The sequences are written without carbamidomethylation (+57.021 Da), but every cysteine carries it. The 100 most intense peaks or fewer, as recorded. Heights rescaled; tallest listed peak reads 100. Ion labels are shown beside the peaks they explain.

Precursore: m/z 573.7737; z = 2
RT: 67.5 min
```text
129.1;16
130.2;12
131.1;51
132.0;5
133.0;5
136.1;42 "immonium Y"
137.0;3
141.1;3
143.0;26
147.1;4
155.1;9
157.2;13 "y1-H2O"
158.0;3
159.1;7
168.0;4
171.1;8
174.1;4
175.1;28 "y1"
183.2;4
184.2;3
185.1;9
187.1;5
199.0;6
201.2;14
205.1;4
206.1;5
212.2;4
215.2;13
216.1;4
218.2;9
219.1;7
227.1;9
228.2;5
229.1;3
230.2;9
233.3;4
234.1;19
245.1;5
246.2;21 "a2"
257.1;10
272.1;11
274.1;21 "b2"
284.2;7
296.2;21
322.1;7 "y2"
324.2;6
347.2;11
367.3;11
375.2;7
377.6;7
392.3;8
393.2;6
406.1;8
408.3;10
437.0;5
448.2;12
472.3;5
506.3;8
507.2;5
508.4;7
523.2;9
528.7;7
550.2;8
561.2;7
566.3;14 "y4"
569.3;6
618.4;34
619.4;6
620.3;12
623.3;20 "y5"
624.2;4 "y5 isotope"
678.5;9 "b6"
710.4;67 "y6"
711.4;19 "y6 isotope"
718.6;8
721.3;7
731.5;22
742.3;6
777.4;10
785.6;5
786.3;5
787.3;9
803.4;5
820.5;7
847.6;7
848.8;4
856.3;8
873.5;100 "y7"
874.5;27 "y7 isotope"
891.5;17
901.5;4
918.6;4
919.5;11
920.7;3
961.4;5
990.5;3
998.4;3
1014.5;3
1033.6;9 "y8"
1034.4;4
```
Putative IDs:
* LCYSGPFFR	firm
Modifications: only the fixed ones
Precursor mass error: +0.0 ppm
Explained intensity: 36%
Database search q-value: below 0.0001
Species: Mycolicibacterium smegmatis
Observed mass: 1145.533 Da

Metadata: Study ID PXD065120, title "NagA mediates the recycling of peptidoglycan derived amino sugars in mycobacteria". Source species: Mycolicibacterium smegmatis. Experimental condition: material: whole cells; medium: Middlebrook 7H9; time: mid-exponential phase (OD600 0.8); genotype: nagA deletion mutant. Protease for the digest: trypsin. The measurements were made on Orbitrap Fusion. Expect fragment mass errors of up to 0.5 m/z.